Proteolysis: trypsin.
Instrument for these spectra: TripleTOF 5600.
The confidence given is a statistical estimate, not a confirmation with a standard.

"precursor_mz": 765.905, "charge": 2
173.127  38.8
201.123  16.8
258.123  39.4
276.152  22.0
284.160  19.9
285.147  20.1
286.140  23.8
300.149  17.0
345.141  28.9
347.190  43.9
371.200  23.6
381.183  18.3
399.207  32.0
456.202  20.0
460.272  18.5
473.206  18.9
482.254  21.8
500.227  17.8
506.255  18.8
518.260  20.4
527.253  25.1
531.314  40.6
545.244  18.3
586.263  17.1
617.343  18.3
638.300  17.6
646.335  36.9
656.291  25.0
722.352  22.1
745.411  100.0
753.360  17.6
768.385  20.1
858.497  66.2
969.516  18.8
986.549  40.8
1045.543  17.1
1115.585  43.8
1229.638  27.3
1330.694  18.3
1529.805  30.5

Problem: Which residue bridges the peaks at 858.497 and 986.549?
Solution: A residue mass of 128.059, that of glutamine (Q), matches the observed gap of 128.052.

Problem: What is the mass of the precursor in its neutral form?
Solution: (m/z − 1.00728) × 2 = 1529.795 Da.

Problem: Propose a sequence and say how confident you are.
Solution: SLTNEQIVDAIAEK [99%]

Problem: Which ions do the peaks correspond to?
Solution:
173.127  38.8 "a2"
201.123  16.8 "b2"
258.123  39.4 "unassigned"
276.152  22.0 "y2"
284.160  19.9 "b3-H2O"
285.147  20.1 "unassigned"
286.140  23.8 "int. VDA"
300.149  17.0 "unassigned"
345.141  28.9 "int. TNE"
347.190  43.9 "y3"
371.200  23.6 "unassigned"
381.183  18.3 "unassigned"
399.207  32.0 "unassigned"
456.202  20.0 "unassigned"
460.272  18.5 "y4"
473.206  18.9 "unassigned"
482.254  21.8 "unassigned"
500.227  17.8 "unassigned"
506.255  18.8 "unassigned"
518.260  20.4 "unassigned"
527.253  25.1 "b5-H2O"
531.314  40.6 "y5"
545.244  18.3 "unassigned"
586.263  17.1 "unassigned"
617.343  18.3 "unassigned"
638.300  17.6 "unassigned"
646.335  36.9 "y6"
656.291  25.0 "b6-NH3"
722.352  22.1 "unassigned"
745.411  100.0 "y7"
753.360  17.6 "unassigned"
768.385  20.1 "b7-H2O"
858.497  66.2 "y8"
969.516  18.8 "y9-NH3"
986.549  40.8 "y9"
1045.543  17.1 "unassigned"
1115.585  43.8 "y10"
1229.638  27.3 "y11"
1330.694  18.3 "y12"
1529.805  30.5 "unassigned"

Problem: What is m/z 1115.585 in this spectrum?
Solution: The peak at m/z 1115.585 is y10: the last 10 residues (EQIVDAIAEK), charge 1+.